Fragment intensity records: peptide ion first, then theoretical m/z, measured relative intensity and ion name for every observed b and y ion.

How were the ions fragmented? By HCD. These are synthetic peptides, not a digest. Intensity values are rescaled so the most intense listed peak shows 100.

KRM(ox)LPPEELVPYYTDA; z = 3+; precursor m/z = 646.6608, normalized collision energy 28
205.082(45) y2
306.130(24) y3
321.691(3) b5(2+)
434.739(3) b7(2+)
499.260(9) b8(2+)
545.323(4) b4
555.802(27) b9(2+)
605.337(100) b10(2+)
653.863(21) b11(2+)
729.309(4) y6
735.395(96) b12(2+)
816.926(46) b13(2+)
867.450(21) b14(2+)
924.964(8) b15(2+)
1209.666(15) b10

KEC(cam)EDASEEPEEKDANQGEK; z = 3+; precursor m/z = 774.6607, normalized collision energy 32
147.113(17) y1
258.145(11) b2
276.155(5) y2
333.177(15) y3
418.175(4) b3
445.222(12) y8(2+)
461.235(7) y4
509.744(7) y9(2+)
539.703(3) b9(2+)
547.218(9) b4
575.278(9) y5
622.791(100) y11(2+)
646.315(21) y6
662.245(13) b5
687.313(13) y12(2+)
733.282(13) b6
751.834(3) y13(2+)
761.342(39) y7
795.350(9) y14(2+)
820.314(12) b7
830.868(14) y15(2+)
838.833(4) b14(2+)
888.382(7) y16(2+)
889.437(23) y8
949.357(34) b8
952.903(7) y17(2+)
1018.480(18) y9
1023.913(3) b18(2+)
1032.919(19) y18(2+)
1078.399(60) b9
1088.435(8) b19(2+)
1097.440(14) y19(2+)
1147.523(11) y10
1244.575(41) y11
1304.495(5) b11
1373.618(5) y12
1433.537(4) b12

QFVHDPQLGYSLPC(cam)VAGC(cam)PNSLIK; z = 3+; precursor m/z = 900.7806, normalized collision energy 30
147.113(14) y1
426.704(8) b7(2+)
483.246(6) b8(2+)
511.756(16) b9(2+)
512.262(15) b4
627.289(8) b5
658.328(62) y12(2+)
671.409(39) y6
852.400(18) b7
888.461(36) y8
959.498(42) y9
965.484(18) b8
1022.505(17) b9
1058.566(30) y10
1218.597(15) y11
1272.601(7) b11
1315.650(100) y12
1385.685(8) b12

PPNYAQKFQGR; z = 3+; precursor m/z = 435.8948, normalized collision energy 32
175.119(54) y1
195.113(8) b2
232.140(17) y2
254.137(7) y4(2+)
309.156(10) b3
318.185(10) y5(2+)
360.199(51) y3
382.214(5) y6(2+)
417.733(11) y7(2+)
472.219(23) b4
473.743(5) b8(2+)
499.264(19) y8(2+)
507.267(100) y4
543.256(32) b5
556.286(41) y9(2+)
604.812(96) y10(2+)
635.362(33) y5
671.315(21) b6
763.421(15) y6
834.458(20) y7
997.521(15) y8
1111.564(7) y9

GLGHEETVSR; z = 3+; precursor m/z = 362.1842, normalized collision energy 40
171.113(13) b2
175.119(91) y1
262.151(71) y2
361.219(38) y3
365.193(7) b4
429.209(19) y7(2+)
462.267(43) y4
591.310(52) y5
720.352(100) y6

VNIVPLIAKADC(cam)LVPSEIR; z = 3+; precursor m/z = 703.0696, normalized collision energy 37
175.119(10) y1
214.119(100) b2
288.203(13) y2
301.169(2) y5(2+)
327.203(39) b3
417.246(1) y3
426.271(1) b4
504.278(2) y4
601.330(41) y5
644.340(6) y11(2+)
679.858(3) y12(2+)
700.399(9) y6
736.401(3) y13(2+)
792.943(1) y14(2+)
813.483(6) y7
841.469(9) y15(2+)
891.003(1) y16(2+)
973.514(17) y8
1088.541(17) y9
1159.578(31) y10
1287.673(12) y11
1358.710(15) y12
1471.794(4) y13
1584.878(1) y14
1681.931(1) y15

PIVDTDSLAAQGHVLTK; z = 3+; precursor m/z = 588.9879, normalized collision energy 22
147.113(6) y1
211.144(56) b2
248.160(8) y2
299.190(1) y5(2+)
310.213(12) b3
327.700(3) y6(2+)
361.245(7) y3
391.730(5) y7(2+)
425.239(7) b4
427.248(10) y8(2+)
460.313(3) y4
462.767(12) y9(2+)
519.309(2) y10(2+)
526.287(1) b5
562.825(6) y11(2+)
597.372(4) y5
620.338(3) y12(2+)
653.325(4) b13(2+)
654.393(15) y6
670.862(8) y13(2+)
702.859(4) b14(2+)
728.376(30) y14(2+)
759.402(4) b15(2+)
777.910(100) y15(2+)
782.452(9) y7
809.925(3) b16(2+)
834.452(14) y16(2+)
841.430(4) b8
853.489(10) y8
912.467(4) b9
924.526(6) y9
983.504(1) b10
1037.610(1) y10

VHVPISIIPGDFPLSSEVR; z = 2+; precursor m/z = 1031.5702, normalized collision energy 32
175.119(3) y1
237.135(100) b2
274.187(3) y2
336.203(93) b3
490.262(1) y4
546.340(2) b5
577.294(1) y5
602.304(2) y11(2+)
746.456(3) b7
787.431(5) y7
859.540(6) b8
863.972(1) y16(2+)
934.499(32) y8
1049.526(1) y9
1106.548(2) y10
1128.641(1) b11
1203.600(56) y11
1316.684(15) y12
1429.769(4) y13
1516.801(7) y14
1629.885(1) y15
1726.937(60) y16
1826.006(4) y17

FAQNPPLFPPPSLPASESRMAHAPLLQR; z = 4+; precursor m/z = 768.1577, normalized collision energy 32
175.119(15) y1
219.113(12) b2
303.178(2) y2
313.703(6) y5(2+)
347.171(18) b3
349.221(2) y6(2+)
416.262(2) y3
417.751(1) y7(2+)
461.214(20) b4
555.295(25) y15(3+)
558.267(6) b5
592.989(2) y16(3+)
626.398(22) y5
640.356(17) y11(2+)
654.351(17) y18(3+)
655.320(6) b6
686.702(98) y19(3+)
697.436(5) y6
704.878(2) y12(2+)
719.053(100) y20(3+)
748.394(9) y13(2+)
768.076(12) y21(3+)
768.404(97) b7
783.912(11) y14(2+)
832.438(95) y15(2+)
870.472(62) y24(3+)
888.981(11) y16(2+)
915.472(29) b8
932.497(18) y17(2+)
981.023(82) y18(2+)
1029.549(84) y19(2+)
1078.076(77) y20(2+)
1151.610(8) y21(2+)
1208.152(3) y22(2+)
1256.678(3) y23(2+)

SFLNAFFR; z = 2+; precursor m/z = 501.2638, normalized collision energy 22
175.119(2) y1
235.108(71) b2
322.187(7) y2
348.192(18) b3
384.214(19) y6(2+)
469.256(22) y3
533.272(4) b5
540.293(23) y4
654.336(71) y5
767.420(100) y6